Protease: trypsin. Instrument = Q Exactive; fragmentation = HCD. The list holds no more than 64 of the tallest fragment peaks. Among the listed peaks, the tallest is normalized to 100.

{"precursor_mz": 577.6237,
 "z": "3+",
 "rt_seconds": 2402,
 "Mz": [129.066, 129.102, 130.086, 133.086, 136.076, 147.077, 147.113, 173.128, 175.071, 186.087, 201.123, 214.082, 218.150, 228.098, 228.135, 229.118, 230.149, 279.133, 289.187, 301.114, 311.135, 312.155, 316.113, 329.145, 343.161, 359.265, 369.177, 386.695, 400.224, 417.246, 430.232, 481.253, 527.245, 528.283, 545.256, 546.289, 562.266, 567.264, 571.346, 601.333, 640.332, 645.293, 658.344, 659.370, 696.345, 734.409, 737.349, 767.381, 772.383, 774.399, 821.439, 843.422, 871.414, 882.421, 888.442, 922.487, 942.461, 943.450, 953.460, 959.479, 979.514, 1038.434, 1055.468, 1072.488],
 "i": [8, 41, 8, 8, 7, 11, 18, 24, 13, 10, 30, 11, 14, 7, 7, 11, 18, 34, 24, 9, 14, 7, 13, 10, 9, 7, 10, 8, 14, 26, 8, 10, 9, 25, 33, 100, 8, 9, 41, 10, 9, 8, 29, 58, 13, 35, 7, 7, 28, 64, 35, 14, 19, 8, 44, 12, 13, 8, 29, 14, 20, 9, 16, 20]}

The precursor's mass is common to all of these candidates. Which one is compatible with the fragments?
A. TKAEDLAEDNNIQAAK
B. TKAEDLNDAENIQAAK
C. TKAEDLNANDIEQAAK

Option: C; peptide: TKAEDLNANDIEQAAK. Matched fragment ions of the b and y series: 8 for A, 11 for B and 17 for C.

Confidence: 99%
Marked peaks:
y(1)-H2O 129.10
y(1)-NH3 130.09
y(1) 147.11
int NA 186.09
y(2)-NH3 201.12
y(2) 218.15
int LN 228.14
int DL 229.12
b(2) 230.15
y(3) 289.19
int AND 301.11
int EQA-H2O 311.14
int AED 316.11
int EQA 329.15
int DLN 343.16
b(7)²⁺ 386.70
y(4) 417.25
b(4) 430.23
b(5)-H2O 527.25
y(5)-H2O 528.28
b(5) 545.26
y(5) 546.29
b(6)-H2O 640.33
b(6) 658.34
y(6) 659.37
b(7) 772.38
y(7) 774.40
b(8) 843.42
y(8)-NH3 871.41
y(8) 888.44
y(9)-NH3 942.46
y(9) 959.48
b(10)-NH3 1055.47
b(10) 1072.49